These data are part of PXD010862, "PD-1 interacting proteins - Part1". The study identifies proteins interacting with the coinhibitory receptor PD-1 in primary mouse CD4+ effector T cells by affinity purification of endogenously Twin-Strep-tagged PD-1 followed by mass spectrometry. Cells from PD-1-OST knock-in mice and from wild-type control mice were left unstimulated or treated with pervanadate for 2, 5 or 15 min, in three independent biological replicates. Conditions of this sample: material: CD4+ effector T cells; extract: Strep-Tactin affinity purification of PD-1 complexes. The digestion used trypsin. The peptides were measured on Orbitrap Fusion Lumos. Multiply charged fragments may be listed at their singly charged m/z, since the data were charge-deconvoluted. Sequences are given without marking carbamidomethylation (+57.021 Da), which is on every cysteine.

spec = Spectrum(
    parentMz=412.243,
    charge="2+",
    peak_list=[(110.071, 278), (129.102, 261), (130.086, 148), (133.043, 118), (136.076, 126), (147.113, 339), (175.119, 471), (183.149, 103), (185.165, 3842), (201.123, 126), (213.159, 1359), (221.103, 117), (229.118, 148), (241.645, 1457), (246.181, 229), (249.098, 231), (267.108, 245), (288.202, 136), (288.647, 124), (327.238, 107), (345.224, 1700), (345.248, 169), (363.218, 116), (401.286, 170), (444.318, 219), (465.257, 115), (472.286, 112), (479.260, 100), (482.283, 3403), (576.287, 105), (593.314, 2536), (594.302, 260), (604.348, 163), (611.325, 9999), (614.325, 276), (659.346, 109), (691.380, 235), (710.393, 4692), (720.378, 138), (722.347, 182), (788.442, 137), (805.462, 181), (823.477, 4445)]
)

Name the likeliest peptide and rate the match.
LVEHGIR
Match probability: 99%
Close rivals: none

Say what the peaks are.
110.071,imm(H)
175.119,y1
185.165,a2
201.123,internal VE-CO
213.159,b2
229.118,internal VE
241.645,y4(2+)
249.098,internal EH-H2O
267.108,internal EH
288.202,y2
345.224,y3
465.257,y4-NH3
479.260,b4
482.283,y4
593.314,y5-H2O
594.302,y5-NH3
611.325,y5
710.393,y6
823.477,p